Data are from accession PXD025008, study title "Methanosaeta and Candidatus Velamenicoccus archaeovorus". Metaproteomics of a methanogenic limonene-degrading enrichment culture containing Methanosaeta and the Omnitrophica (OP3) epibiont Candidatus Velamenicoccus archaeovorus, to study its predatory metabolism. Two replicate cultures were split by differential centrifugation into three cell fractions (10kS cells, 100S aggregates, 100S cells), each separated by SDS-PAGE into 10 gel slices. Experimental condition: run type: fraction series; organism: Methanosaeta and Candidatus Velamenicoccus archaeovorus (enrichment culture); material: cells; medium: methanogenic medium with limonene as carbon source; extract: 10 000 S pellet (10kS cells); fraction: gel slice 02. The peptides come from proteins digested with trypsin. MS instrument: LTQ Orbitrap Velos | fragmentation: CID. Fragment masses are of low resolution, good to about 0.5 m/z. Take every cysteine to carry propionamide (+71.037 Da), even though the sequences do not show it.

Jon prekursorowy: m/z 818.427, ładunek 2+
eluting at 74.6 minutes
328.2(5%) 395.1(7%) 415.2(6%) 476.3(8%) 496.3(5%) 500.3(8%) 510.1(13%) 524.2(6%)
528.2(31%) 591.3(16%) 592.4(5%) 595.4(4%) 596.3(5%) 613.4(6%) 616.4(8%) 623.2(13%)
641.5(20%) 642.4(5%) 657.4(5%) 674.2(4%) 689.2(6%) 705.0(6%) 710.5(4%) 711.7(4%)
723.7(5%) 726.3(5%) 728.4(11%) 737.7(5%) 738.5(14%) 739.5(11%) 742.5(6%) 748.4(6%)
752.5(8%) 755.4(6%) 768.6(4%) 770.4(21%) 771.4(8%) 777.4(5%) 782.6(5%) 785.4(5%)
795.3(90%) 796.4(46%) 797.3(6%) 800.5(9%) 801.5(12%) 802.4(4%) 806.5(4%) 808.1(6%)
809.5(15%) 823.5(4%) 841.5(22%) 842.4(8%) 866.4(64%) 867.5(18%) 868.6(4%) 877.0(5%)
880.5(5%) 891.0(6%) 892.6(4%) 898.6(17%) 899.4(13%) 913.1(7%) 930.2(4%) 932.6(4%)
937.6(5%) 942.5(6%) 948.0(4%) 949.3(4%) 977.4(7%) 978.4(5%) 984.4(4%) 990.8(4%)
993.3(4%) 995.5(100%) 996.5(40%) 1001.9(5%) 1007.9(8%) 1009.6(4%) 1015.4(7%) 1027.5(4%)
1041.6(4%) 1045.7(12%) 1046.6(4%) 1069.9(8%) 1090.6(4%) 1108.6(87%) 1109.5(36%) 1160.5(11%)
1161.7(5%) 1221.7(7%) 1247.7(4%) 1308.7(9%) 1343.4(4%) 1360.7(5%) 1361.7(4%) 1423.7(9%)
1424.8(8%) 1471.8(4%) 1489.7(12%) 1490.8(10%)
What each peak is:
476.3 y4
591.3 y5
738.5 y6
795.3 y7
866.4 y8
995.5 y9
1108.6 y10
1221.7 y11
1308.7 y12
1423.7 y13
328.2 b3
415.2 b4
528.2 b5
641.5 b6
770.4 b7
841.5 b8
898.6 b9
1045.7 b10
1160.5 b11
1247.7 b12
1360.7 b13
1489.7 b14
777.4 y7-H2O
977.4 y9-H2O
1090.6 y10-H2O
623.2 b6-H2O
752.5 b7-H2O
823.5 b8-H2O
880.5 b9-H2O
1027.5 b10-H2O
1471.8 b14-H2O
500.3 a5
613.4 a6
742.5 a7
809.5 prec-H2O 2+
592.4 y5 isotope
642.4 b6 isotope
771.4 b7 isotope
796.4 y7 isotope
842.4 b8 isotope
867.5 y8 isotope
996.5 y9 isotope
1046.6 b10 isotope
1109.5 y10 isotope
1161.7 b11 isotope
1361.7 b13 isotope
1424.8 y13 isotope
1490.8 b14 isotope
Possible identities:
* VLDSLIEAGFDSLEK (99%)
Modifications: none
Chemical formula: C73H118N16O26
Share of listed intensity explained: 74%
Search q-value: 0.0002
Observed mass: 1634.839 Da
Order not fixed by the main ion series: V1-L2